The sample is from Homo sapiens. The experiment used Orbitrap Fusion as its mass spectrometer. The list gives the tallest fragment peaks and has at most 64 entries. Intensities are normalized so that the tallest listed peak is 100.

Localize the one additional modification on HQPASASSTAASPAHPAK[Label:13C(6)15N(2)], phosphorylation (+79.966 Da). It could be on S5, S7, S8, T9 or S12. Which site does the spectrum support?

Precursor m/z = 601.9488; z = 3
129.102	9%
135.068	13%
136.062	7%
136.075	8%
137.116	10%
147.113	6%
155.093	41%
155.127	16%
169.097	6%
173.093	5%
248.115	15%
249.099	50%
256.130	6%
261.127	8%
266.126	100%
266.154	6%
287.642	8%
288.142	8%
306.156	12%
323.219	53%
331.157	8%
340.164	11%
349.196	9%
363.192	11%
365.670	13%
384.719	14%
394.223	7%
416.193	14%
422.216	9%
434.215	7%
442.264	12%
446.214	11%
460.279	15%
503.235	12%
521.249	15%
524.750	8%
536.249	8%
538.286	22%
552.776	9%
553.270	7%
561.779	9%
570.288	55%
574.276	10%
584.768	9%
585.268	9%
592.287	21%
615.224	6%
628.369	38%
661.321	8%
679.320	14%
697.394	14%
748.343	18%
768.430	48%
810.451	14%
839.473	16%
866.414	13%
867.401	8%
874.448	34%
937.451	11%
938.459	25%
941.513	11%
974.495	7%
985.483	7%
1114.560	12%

S12 bears the modification, and the peptide is HQPASASSTAAS[Phospho]PAHPAK[Label:13C(6)15N(2)]. Modification at S12 explains y8 at 866.414, b9 at 867.401 and y9 at 937.451; modification at T9 does not. ion(s): y8 at 866.414, b9 at 867.401 and y9 at 937.451 | fits: S12 | does not fit: S8. What is seen for b7 at 679.320, y8 at 866.414 and y9 at 937.451 fits S12 and does not fit S7.

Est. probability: 0.99
Explained peaks: {"y1-H2O": 137.116, "y1": 155.127, "internal-PA": 169.097, "internal-TA": 173.093, "b2-H2O": 248.115, "b2-NH3": 249.099, "internal-PAS": 256.130, "b5++": 261.127, "b2": 266.126, "b6-H2O++": 287.642, "internal-PAH": 306.156, "y3": 323.219, "b7-H2O++": 331.157, "b7++": 340.164, "y7-H3PO4++": 349.196, "y8-H3PO4++": 384.719, "b4": 434.215, "y4-H2O": 442.264, "y4": 460.279, "b5-H2O": 503.235, "b5": 521.249, "b6-H2O": 574.276, "b6": 592.287, "y6": 628.369, "b7": 679.320, "y7-H3PO4": 697.394, "b8-H2O": 748.343, "y8-H3PO4": 768.430, "y9-H3PO4": 839.473, "y8": 866.414, "b9": 867.401, "y9": 937.451}